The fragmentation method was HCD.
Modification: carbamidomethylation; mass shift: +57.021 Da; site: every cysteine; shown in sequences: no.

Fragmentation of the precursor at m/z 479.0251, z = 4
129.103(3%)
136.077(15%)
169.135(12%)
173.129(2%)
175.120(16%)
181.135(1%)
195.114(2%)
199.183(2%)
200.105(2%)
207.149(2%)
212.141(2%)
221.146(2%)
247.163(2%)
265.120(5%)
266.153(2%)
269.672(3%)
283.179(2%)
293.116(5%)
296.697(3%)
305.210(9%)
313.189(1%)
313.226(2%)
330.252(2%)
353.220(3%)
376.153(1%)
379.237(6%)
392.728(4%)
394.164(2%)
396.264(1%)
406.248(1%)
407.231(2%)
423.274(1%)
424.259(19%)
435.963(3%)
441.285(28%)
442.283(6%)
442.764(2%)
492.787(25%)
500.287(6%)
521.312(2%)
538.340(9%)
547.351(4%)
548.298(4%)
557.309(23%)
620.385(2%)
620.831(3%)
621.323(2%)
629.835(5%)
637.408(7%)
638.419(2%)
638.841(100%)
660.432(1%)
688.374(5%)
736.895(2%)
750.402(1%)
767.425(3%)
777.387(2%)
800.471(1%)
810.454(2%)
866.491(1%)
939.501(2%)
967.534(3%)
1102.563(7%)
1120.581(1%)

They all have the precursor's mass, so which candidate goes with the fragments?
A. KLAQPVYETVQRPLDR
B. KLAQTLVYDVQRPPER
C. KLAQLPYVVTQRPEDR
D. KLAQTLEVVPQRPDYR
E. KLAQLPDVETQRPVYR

KLAQPVYETVQRPLDR, candidate A.

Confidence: 99%
Ions assigned: Imm-Y (136.08), y1 (175.12), internal AQ (200.11), b4-H2O 2+ (212.14), b4 2+ (221.15), internal YE-CO (265.12), b5 2+ (269.67), internal YE (293.12), internal LAQ (313.19), b3 (313.23), internal YET-H2O (376.15), y6 2+ (392.73), internal YET (394.16), b4-H2O (423.27), b4-NH3 (424.26), b4 (441.29), y8 2+ (492.79), y4 (500.29), b5-NH3 (521.31), b5 (538.34), y9-H2O 2+ (548.30), y9 2+ (557.31), b6-NH3 (620.39), b11-NH3 2+ (620.83), y10-H2O 2+ (629.84), b6 (637.41), y10 2+ (638.84), y11 2+ (688.37), y12 2+ (736.90), y6-NH3 (767.43), b7 (800.47), y7-NH3 (866.49), y8-NH3 (967.53)